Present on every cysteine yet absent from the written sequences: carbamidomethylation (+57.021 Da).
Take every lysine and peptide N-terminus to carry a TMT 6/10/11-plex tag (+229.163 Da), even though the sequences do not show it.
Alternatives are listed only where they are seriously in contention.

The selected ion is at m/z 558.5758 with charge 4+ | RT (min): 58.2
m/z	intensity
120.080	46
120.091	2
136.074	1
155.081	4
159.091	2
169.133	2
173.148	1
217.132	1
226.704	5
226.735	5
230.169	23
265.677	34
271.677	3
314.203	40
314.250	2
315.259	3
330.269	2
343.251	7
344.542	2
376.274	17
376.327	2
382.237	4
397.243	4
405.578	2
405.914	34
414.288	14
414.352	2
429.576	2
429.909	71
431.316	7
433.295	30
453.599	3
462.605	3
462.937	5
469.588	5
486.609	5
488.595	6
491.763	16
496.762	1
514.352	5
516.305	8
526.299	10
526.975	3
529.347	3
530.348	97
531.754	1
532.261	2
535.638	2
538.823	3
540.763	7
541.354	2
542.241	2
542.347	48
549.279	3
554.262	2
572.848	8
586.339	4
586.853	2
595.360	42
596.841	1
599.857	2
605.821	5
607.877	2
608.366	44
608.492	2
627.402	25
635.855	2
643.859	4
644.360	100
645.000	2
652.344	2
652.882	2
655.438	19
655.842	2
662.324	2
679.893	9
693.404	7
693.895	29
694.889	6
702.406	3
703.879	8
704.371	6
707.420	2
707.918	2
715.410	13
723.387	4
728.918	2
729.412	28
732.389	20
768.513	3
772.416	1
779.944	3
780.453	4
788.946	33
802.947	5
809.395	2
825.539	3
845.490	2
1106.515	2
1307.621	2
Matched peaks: 376.274 = y1 +K, 433.295 = y2 +G, 530.348 = y3 +P, 265.677 = y3^2+, 627.402 = y4 +P, 314.203 = y4^2+, 549.279 = y8^2+, 605.821 = y9^2+ +L, 703.879 = y11^2+ +PV, 732.389 = y12^2+ +G, 343.251 = b1 +I, 414.288 = b2 +A, 542.347 = b3 +Q, 655.438 = b4 +I, 768.513 = b5 +I, 825.539 = b6 +G, 540.763 = y8-17^2+, 723.387 = y12-18^2+, 315.259 = a1, 514.352 = a3, 155.081 = GP internal, 120.080 = immonium F, 230.169 = tag ion, 704.371 = y11^2+ 13C
Candidate: IAQIIGPVLDVAFPPGK with a calcium ion in place of two protons (+37.947 Da); the site is not settled
Probability correct: 0.90
Source protein: ATP synthase subunit beta, chloroplastic (atpB, P19366) | Protein positions: 23-39

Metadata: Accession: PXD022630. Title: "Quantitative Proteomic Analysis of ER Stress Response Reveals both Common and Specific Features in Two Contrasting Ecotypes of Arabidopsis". This one is from Arabidopsis thaliana. Sample details: material: whole seedlings. Proteolytic enzyme: trypsin. Acquired on Q Exactive with HCD.